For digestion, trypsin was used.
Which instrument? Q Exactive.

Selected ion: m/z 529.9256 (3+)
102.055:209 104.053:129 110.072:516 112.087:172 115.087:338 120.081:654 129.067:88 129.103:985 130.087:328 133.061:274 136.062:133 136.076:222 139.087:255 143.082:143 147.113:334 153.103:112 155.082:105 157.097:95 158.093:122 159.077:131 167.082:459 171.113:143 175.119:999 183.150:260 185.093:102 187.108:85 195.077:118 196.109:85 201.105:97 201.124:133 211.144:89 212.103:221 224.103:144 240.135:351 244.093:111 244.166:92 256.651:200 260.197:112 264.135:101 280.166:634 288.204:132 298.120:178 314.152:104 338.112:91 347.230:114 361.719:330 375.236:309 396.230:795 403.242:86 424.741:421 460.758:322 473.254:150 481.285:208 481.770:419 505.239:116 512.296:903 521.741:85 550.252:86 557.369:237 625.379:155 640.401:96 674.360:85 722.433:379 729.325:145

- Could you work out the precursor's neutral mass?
  In daltons, 1586.755, from (m/z − 1.00728) × 3.

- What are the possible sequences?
  1. AAS(+79.97)PMAKIT(+79.97)PLSLK	99%

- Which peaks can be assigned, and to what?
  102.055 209 ?
104.053 129 M immonium
110.072 516 ?
112.087 172 ?
115.087 338 a(2)+
120.081 654 ?
129.067 88 ?
129.103 985 y(1)-H2O+
130.087 328 y(1)-NH3+
133.061 274 ?
136.062 133 ?
136.076 222 ?
139.087 255 ?
143.082 143 b(2)+
147.113 334 y(1)+
153.103 112 ?
155.082 105 ?
157.097 95 ?
158.093 122 ?
159.077 131 ?
167.082 459 ?
171.113 143 ?
175.119 999 ?
183.150 260 ?
185.093 102 ?
187.108 85 ?
195.077 118 ?
196.109 85 ?
201.105 97 ?
201.124 133 ?
211.144 89 ?
212.103 221 b(3)-H3PO4+
224.103 144 ?
240.135 351 ?
244.093 111 ?
244.166 92 ?
256.651 200 ?
260.197 112 y(2)+
264.135 101 ?
280.166 634 ?
288.204 132 ?
298.120 178 ?
314.152 104 ?
338.112 91 ?
347.230 114 y(3)+
361.719 330 ?
375.236 309 ?
396.230 795 ?
403.242 86 ?
424.741 421 ?
460.758 322 ?
473.254 150 ?
481.285 208 y(8)-H2O++
481.770 419 y(8)-NH3++
505.239 116 ?
512.296 903 ?
521.741 85 ?
550.252 86 ?
557.369 237 y(5)+
625.379 155 ?
640.401 96 y(6)-H3PO4+
674.360 85 y(12)-H3PO4++
722.433 379 ?
729.325 145 ?

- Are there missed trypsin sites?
  The missed-cleavage count is 1, with no cut after K7.

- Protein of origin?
  Spc7 kinetochore protein domain-containing protein (NCU03103, Q7SFZ1), residues 676 to 689.

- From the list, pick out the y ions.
  y1, y2, y3 and y5.

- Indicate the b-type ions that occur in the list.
  b2.